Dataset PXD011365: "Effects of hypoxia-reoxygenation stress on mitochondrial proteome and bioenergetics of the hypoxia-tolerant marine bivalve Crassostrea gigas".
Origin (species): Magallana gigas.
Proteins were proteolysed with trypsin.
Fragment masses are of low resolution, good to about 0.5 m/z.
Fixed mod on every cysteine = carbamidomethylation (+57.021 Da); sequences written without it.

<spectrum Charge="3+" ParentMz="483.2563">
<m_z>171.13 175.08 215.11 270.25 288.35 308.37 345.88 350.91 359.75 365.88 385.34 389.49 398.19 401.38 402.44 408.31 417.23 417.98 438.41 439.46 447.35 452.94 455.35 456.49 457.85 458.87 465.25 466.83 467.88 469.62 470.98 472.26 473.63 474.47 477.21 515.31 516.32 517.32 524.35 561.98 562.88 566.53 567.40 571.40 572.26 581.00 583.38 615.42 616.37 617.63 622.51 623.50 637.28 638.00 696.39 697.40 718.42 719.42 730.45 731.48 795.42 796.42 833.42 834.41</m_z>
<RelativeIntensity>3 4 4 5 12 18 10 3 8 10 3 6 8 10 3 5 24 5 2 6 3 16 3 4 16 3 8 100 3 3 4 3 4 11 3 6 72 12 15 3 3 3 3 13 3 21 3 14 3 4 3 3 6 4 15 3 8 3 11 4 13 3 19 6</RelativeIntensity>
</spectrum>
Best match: RLGEDFDVDILR [near certain]
PTMs: none | Theoretical neutral mass: 1446.7467 Da | Error: +0.3 ppm | Share of listed intensity explained: 67% | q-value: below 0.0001 | Neutral mass: 1446.747 Da
Ion assignments: 175.08 (y1), 288.35 (y2), 308.37 (y5^2+), 359.75 (b6^2+), 365.88 (y6^2+), 401.38 (y3), 402.44 (y3 13C), 417.23 (b7^2+), 457.85 (b8-H2O^2+), 466.83 (b8^2+), 516.32 (y4), 517.32 (y4 13C), 524.35 (b9^2+), 571.40 (b5), 572.26 (b5 13C), 581.00 (b10^2+ or y10-H2O^2+), 615.42 (y5), 616.37 (y5 13C), 718.42 (b6), 719.42 (b6 13C), 730.45 (y6), 731.48 (y6 13C), 833.42 (b7), 834.41 (b7 13C)